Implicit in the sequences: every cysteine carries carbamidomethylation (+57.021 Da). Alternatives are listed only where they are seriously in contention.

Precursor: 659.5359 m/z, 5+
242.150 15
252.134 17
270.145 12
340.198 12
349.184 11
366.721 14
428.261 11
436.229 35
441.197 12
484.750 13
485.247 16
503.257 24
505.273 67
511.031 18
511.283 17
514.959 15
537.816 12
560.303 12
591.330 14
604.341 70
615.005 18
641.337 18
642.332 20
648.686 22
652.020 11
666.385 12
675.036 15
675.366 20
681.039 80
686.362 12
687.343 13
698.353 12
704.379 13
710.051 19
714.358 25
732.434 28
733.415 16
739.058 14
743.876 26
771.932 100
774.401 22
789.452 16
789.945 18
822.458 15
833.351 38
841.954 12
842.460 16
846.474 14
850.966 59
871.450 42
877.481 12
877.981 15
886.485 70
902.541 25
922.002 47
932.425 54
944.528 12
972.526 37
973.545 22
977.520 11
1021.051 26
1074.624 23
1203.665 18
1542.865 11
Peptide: SMWEKGNVFSSPTAAGTPNKETAGLKVGVSSR (0.99)
Calculated monoisotopic mass: 3292.6510 Da; Explained intensity: 67%; Bonds covered: 19 of 31; Source protein: Caldesmon (CALD1, Q05682); Taxon: Homo sapiens; Measured neutral mass: 3292.643 Da
Peak labels: 771.93 = y15^2, 681.04 = y21^3, 604.34 = y6, 886.49 = y18^2, 505.27 = y5, 850.97 = y17^2, 932.43 = b8, 922.00 = y19^2, 833.35 = b7, 972.53 = y20^2, 732.43 = y7, 1021.05 = y21^2, 902.54 = y9, 1074.62 = y11, 648.69 = y20^3, 710.05 = y22^3, 1203.67 = y12, 615.01 = y19^3, 252.13 = int. PTA-18, 842.46 = y17-17^2, 877.98 = y18-18^2 13C, 822.46 = y16^2, 514.96 = y15^3, 242.15 = int. AGL, 591.33 = y18^3, 739.06 = y23^3, 366.72 = y7^2, 877.48 = y18-18^2, 270.15 = int. PTA, 841.95 = y17-18^2, 340.20 = int. PNK, 537.82 = y11^2, 666.39 = y13^2, 349.18 = y3, 1542.87 = y15

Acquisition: Taxonomy: Homo sapiens. Recorded for this sample: clinical group: rheumatoid arthritis; material: CD14+ monocytes; method: LC-MS/MS Q Exactive. Digestion: trypsin. MS2 fragmentation method: HCD.